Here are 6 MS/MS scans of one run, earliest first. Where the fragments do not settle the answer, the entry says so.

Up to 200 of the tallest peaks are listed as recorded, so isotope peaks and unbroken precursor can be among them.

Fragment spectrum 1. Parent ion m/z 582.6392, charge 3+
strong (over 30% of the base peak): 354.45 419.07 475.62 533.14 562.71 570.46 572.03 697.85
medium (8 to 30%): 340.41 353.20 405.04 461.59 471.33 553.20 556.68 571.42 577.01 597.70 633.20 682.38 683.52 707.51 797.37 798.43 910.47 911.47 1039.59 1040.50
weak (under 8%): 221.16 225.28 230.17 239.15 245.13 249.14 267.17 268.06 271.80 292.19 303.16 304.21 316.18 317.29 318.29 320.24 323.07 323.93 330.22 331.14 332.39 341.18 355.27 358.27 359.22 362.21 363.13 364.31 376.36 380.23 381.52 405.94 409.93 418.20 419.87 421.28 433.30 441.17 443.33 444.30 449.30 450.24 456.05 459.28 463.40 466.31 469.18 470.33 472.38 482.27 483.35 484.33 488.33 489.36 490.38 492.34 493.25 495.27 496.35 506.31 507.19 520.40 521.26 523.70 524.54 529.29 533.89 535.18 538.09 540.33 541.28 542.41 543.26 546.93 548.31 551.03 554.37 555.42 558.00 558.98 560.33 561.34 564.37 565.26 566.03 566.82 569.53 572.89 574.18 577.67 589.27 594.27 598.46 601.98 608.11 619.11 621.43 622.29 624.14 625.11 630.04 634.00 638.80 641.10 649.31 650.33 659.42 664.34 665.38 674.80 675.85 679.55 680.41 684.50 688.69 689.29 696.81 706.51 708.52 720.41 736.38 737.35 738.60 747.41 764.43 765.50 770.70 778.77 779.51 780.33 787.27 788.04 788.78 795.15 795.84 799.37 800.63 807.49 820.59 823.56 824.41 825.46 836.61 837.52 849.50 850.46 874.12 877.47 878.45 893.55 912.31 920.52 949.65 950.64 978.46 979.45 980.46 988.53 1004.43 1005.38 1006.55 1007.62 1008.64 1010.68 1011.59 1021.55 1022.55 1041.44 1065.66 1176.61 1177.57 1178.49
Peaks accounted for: none made
Best candidate: no peptide assigned

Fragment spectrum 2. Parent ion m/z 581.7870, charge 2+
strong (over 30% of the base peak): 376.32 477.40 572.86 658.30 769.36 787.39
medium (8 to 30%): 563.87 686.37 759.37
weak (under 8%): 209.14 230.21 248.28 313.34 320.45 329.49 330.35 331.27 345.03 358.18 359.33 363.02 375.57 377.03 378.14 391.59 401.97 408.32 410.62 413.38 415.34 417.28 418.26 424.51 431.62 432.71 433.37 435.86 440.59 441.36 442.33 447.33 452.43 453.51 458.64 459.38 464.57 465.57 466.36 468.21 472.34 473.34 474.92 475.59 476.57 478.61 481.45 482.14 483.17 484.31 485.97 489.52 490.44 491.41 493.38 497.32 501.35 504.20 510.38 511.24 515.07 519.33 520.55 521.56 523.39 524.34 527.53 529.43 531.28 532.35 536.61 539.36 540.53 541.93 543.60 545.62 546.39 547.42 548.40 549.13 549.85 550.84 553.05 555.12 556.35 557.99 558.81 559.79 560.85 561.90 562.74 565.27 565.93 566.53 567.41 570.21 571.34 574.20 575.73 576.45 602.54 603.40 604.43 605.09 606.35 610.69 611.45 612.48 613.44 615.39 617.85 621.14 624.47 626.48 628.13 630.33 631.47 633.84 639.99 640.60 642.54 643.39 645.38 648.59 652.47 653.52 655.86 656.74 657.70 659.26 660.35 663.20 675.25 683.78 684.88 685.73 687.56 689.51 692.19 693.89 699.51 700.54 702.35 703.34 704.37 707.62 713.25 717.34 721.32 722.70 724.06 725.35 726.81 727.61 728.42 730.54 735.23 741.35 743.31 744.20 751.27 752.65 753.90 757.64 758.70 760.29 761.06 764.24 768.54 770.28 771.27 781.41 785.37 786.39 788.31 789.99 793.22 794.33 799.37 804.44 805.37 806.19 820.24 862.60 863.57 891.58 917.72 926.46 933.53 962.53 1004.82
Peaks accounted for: none made
Best candidate: unidentified

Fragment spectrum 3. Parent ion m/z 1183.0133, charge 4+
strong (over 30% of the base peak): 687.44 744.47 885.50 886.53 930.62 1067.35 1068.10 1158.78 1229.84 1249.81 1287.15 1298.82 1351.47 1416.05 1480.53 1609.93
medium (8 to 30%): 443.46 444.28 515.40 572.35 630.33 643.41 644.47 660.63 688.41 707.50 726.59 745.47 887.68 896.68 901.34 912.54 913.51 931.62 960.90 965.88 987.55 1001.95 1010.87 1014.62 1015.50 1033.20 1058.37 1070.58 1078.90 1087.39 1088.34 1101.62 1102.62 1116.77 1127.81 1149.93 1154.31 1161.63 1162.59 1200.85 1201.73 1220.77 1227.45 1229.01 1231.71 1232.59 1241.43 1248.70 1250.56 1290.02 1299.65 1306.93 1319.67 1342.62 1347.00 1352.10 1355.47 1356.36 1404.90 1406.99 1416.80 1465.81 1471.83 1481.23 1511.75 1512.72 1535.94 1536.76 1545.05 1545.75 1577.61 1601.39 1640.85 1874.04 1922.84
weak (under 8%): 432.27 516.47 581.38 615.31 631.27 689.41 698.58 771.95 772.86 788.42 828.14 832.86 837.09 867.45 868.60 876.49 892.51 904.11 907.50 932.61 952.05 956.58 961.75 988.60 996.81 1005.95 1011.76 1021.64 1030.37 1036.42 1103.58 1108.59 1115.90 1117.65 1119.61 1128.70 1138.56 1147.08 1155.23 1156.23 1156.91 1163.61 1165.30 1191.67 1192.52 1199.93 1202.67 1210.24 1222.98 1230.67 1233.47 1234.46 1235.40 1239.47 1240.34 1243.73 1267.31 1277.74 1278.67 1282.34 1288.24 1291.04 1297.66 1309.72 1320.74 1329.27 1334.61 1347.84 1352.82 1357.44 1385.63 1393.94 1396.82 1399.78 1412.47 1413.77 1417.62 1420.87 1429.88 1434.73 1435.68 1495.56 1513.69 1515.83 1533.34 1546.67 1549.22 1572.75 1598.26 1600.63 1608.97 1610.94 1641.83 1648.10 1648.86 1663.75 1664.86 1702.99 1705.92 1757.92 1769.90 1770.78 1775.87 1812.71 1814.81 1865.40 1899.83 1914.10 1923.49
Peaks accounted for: none made
Best candidate: none found

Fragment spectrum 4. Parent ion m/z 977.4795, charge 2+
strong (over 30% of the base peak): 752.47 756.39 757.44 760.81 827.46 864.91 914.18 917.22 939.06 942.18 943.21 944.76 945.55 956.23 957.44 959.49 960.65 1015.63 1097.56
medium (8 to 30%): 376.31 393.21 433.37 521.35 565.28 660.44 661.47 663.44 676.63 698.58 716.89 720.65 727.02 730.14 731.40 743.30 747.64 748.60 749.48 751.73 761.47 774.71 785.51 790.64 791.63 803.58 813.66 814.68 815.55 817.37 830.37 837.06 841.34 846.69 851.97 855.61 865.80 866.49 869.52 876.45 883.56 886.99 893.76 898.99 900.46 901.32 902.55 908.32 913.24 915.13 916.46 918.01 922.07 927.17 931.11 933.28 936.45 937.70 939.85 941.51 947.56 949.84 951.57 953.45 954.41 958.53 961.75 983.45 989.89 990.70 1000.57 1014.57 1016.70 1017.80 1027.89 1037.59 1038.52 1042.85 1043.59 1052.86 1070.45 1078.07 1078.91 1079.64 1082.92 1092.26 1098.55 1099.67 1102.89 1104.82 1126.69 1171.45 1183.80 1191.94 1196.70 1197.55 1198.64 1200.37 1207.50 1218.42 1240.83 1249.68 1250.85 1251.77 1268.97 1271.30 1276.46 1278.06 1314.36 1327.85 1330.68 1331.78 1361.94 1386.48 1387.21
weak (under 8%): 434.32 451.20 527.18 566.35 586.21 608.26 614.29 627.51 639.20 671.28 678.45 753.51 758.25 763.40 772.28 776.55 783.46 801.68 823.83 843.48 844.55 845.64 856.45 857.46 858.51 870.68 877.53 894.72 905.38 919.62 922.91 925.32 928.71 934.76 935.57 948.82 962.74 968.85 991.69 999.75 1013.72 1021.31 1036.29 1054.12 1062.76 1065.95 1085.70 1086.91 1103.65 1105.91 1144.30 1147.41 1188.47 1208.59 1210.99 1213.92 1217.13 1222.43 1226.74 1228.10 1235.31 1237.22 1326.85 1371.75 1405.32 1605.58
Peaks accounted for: none made
Best candidate: unidentified

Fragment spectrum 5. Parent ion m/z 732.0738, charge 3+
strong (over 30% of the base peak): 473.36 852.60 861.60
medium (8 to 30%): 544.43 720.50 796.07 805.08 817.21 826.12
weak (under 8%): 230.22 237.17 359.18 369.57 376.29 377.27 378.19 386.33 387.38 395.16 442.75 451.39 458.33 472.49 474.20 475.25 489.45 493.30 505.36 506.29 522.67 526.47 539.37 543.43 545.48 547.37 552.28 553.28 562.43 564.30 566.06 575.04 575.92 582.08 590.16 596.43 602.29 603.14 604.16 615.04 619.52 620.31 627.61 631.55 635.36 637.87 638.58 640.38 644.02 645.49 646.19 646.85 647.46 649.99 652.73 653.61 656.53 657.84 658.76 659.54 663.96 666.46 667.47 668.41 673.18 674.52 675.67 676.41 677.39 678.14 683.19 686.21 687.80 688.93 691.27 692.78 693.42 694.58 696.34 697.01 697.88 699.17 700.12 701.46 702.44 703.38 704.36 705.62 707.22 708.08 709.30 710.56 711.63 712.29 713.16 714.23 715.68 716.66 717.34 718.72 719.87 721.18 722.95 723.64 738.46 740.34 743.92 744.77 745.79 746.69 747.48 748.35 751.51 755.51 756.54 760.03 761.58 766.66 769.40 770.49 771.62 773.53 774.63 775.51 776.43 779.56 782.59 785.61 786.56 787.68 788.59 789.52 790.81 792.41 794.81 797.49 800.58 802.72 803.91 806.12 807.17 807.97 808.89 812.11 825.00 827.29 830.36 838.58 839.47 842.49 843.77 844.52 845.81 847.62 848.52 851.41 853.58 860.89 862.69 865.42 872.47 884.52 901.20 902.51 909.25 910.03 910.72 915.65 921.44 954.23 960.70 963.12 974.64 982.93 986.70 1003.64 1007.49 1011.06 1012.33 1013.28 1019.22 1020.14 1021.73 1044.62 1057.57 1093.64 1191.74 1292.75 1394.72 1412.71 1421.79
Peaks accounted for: none made
Best candidate: unknown

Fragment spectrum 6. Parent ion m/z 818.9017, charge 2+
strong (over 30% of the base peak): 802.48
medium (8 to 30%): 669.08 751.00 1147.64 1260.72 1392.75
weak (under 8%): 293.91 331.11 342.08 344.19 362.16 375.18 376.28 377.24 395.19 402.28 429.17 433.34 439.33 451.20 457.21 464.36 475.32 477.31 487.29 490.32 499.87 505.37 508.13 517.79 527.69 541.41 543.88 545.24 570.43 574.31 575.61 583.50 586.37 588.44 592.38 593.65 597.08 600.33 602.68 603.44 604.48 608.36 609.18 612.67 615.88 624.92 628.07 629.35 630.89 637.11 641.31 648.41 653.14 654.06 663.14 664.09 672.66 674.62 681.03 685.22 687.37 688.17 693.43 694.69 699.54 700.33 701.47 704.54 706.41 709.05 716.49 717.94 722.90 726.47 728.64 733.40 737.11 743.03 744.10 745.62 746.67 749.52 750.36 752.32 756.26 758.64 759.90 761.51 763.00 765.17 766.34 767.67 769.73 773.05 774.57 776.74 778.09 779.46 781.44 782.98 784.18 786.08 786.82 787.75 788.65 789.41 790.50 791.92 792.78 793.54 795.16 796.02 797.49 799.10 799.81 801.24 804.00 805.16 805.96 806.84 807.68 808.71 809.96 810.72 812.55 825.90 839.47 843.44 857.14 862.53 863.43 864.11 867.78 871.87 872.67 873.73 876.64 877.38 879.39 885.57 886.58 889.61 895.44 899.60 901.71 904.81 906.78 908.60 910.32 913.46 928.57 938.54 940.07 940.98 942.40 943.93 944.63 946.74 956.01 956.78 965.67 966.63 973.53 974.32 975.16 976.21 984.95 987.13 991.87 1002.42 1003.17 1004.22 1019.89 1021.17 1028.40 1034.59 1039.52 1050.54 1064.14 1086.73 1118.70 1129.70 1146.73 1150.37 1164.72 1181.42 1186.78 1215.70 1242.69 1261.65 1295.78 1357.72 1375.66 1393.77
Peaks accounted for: none made
Best candidate: not identified

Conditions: The sample derives from Homo sapiens. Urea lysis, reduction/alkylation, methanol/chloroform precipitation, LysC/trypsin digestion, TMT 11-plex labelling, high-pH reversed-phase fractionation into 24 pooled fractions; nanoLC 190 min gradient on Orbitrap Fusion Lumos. Sample conditions: run type: fraction series; strain: Jurkat; material: cells; health: T-cell acute lymphoblastic leukemia cell line; time: 4 hours; tmt channels: vehicle (DMSO) x3, ALV1 1 µM, ALV2 1 µM; fraction: 13. Proteins were subjected to digestion with trypsin. Instrument and fragmentation method: Orbitrap Fusion Lumos, CID. Fragment tolerance: 0.5 m/z.